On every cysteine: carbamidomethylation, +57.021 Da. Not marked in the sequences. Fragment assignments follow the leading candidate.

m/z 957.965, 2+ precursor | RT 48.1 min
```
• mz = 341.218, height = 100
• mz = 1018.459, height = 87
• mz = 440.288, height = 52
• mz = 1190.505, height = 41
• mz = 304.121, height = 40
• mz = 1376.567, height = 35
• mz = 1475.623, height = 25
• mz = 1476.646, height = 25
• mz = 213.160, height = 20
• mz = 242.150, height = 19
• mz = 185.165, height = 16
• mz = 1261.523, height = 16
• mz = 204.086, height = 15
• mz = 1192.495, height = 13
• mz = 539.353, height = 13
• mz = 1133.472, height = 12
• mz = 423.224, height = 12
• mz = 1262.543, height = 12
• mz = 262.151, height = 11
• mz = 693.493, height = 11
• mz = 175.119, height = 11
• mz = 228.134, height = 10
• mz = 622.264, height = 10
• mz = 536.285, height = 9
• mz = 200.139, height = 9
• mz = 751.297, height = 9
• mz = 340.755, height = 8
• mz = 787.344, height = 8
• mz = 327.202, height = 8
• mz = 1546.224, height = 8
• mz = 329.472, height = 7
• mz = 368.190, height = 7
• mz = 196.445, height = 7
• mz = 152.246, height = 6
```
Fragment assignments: y1 = 175.119; y2 = 262.151; y5 = 622.264; y6 = 751.297; y9 = 1018.459; y10 = 1133.472; y11 = 1190.505; y12 = 1261.523; y13 = 1376.567; y14 = 1475.623; b2 = 213.160; b3 = 341.218; b4 = 440.288; b5 = 539.353; a2 = 185.165; int. QV-28 = 200.139; int. QV = 228.134; int. LQ = 242.150; int. QVV = 327.202
Top hit: VLQVVDAGDPAVEACESR
ID confidence: 99%
Lower-ranked matches: none close
Mods: only the fixed ones; Molecular formula: C79H131N23O30S; Bonds covered: 12 of 17; Protein's organism: Bos taurus; Neutral mass: 1913.915 Da; Order not fixed by the main ion series: V1-L2, P10-V12, A14-E16

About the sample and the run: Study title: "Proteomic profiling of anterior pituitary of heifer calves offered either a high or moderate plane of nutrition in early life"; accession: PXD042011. The sample was prepared from Bos taurus. Enzyme: trypsin. Instrument = Q Exactive HF; fragmentation = HCD.